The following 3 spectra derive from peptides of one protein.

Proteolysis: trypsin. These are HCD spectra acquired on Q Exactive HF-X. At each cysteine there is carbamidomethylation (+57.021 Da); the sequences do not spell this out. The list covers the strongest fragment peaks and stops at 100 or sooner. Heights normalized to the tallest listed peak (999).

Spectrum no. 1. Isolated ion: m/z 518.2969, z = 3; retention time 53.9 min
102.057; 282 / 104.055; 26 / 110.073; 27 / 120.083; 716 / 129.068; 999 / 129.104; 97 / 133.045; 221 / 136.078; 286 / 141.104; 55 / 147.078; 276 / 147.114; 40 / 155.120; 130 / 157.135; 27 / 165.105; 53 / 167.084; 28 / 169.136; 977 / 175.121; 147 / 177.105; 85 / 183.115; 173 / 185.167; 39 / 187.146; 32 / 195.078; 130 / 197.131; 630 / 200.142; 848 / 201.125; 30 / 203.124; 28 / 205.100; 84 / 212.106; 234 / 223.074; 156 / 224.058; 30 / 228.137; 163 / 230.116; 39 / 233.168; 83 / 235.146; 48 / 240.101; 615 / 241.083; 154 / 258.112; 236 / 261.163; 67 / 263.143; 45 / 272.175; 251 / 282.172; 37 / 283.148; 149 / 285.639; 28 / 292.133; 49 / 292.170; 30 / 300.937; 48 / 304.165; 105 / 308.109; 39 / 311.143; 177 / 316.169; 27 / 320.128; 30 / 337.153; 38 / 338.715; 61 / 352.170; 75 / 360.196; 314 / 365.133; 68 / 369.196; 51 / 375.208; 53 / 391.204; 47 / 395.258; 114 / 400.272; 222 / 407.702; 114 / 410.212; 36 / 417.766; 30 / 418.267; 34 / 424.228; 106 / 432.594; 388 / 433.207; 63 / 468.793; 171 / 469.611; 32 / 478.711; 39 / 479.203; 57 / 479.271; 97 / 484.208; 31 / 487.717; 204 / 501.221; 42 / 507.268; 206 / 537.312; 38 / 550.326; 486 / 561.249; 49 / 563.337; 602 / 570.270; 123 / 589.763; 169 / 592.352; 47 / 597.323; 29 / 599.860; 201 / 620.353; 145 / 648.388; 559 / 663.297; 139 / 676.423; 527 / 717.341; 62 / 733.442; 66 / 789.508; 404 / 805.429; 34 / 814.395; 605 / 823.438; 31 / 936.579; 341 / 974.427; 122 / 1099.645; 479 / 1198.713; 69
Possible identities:
#1 EQPVYFLLYKPR - 0.99
Marked peaks: a1 at 102.057, imm(F) at 120.083, imm(Y) at 136.078, internal PV-CO at 169.136, y1 at 175.121, internal PV at 197.131, a2 at 230.116, internal FL-CO at 233.168, internal VY-CO at 235.146, b2-H2O at 240.101, b2-NH3 at 241.083, b2 at 258.112, internal FL at 261.163, internal VY at 263.143, y2 at 272.175, y4^2 at 282.172, internal YF-CO at 283.148, internal YK at 292.170, internal YF at 311.143, b3-H2O at 337.153, y5^2 at 338.715, internal PVY at 360.196, y6^2 at 395.258, y3 at 400.272, internal VYF at 410.212, internal YFL at 424.228, y10^3 at 432.594, y7^2 at 468.793, internal PVYF at 507.268, internal YFLL at 537.312, y8^2 at 550.326, y4 at 563.337, y9^2 at 599.860, internal PVYFL at 620.353, y10^2 at 648.388, y5 at 676.423, internal PVYFLL at 733.442, y6 at 789.508, y7 at 936.579, y8 at 1099.645, y9 at 1198.713
Probable second peptide in the scan: NLFGFCPFHEER [z=3] - b2 at 228.137, y2 at 304.165, b3 at 375.208, y3 at 433.207, y4 at 570.270, y5 at 717.341, y6 at 814.395, y7 at 974.427

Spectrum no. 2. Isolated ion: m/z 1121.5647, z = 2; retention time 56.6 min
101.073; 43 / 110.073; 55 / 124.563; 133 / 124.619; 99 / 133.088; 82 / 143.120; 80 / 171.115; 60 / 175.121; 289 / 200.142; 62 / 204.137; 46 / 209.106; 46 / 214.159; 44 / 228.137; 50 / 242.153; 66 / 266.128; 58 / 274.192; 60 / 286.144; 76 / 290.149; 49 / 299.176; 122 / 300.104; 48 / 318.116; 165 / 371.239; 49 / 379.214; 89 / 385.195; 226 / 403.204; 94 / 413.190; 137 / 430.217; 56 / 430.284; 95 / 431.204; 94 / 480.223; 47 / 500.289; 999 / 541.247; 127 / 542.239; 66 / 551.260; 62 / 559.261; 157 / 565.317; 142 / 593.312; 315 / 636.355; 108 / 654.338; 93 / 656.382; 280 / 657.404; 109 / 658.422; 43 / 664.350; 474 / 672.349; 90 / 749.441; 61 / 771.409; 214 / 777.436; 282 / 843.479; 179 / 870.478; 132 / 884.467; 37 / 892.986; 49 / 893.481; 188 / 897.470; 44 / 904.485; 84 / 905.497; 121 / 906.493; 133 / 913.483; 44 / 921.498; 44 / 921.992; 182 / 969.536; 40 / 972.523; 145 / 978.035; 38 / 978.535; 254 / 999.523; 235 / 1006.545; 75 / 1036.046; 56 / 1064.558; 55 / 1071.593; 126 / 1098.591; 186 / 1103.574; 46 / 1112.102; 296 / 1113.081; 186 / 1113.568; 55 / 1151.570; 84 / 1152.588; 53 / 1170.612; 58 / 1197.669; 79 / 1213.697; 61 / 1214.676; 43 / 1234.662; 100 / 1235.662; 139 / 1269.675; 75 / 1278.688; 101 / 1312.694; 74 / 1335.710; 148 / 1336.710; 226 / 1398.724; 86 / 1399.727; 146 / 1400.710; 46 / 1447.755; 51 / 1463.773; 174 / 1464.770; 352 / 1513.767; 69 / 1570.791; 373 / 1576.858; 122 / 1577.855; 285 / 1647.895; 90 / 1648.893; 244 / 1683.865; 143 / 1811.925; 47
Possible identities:
#1 EMGIQIGNSDVVEVDGVPIDR - 0.90
Marked peaks: imm(Q) at 101.073, y1 at 175.121, y2 at 290.149, internal GIQ at 299.176, b3-H2O at 300.104, b3 at 318.116, a4 at 403.204, b4-H2O at 413.190, internal MGIQ at 430.217, b4 at 431.204, y4 at 500.289, b5-H2O at 541.247, b5-NH3 at 542.239, b5 at 559.261, b6-H2O at 654.338, y6 at 656.382, b6 at 672.349, y7 at 771.409, y8 at 870.478, y17-H2O^2 at 897.470, y9 at 999.523, y10 at 1098.591, y11 at 1197.669, y12 at 1312.694, y13 at 1399.727, y14 at 1513.767, y15 at 1570.791, y16 at 1683.865, y17 at 1811.925
Probable second peptide in the scan: IGDIGHAIQTYVEGENLGVVR [z=2] - b2 at 171.115, y2 at 274.192, b3 at 286.144, y4 at 430.284, b6 at 593.312, b7 at 664.350, b8 at 777.436, y8 at 843.479, b9 at 905.497, y9 at 972.523, b10 at 1006.545, y10 at 1071.593, y11 at 1234.662, y12 at 1335.710, y13 at 1463.773, y14 at 1576.858, y15 at 1647.895

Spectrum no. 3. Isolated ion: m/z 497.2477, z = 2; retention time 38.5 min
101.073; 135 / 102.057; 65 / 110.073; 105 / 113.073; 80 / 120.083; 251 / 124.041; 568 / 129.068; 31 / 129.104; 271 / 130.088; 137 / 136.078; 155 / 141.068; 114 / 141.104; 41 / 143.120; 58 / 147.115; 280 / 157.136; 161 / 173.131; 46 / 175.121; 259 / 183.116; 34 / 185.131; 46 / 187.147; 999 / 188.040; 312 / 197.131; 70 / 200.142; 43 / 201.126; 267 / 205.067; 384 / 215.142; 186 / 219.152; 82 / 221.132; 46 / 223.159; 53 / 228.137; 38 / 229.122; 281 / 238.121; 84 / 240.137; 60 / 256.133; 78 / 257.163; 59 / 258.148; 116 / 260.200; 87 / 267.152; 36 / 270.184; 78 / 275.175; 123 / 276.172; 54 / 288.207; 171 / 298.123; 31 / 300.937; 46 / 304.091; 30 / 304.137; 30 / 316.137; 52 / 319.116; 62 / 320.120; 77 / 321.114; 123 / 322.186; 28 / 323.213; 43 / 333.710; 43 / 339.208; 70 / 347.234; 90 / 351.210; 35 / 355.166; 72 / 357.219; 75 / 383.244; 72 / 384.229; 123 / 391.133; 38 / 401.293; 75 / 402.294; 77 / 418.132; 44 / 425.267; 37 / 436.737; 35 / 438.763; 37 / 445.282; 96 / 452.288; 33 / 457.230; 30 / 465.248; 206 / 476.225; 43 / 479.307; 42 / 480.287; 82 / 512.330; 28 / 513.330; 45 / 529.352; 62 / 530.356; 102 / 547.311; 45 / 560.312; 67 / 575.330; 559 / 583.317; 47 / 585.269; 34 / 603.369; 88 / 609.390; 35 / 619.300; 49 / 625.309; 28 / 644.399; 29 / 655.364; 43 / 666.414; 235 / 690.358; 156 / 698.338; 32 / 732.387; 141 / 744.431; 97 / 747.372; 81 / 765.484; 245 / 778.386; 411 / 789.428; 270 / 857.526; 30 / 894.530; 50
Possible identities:
#1 GM[Oxidation]VDPMSIK - 0.99
Marked peaks: y1-H2O at 129.104, y1-NH3 at 130.088, b2-CH4SO at 141.068, y1 at 147.115, b2 at 205.067, b3-CH4SO at 240.137, y2 at 260.200, b3 at 304.137, y3 at 347.234, b4-CH4SO at 355.166, precursor-CH4SO^2 at 465.248, y5 at 575.330, y6 at 690.358, y7 at 789.428

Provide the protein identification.
Pseudouridine synthase (RAK27_17460, A0AAW9KBC3, Carnobacterium maltaromaticum).

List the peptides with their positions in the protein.
EMGIQIGNSDVVEVDGVPIDR (37-57), EQPVYFLLYKPR (58-69), GMVDPMSIK (138-146).

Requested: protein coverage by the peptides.
17%, that is 42 of 247 residues.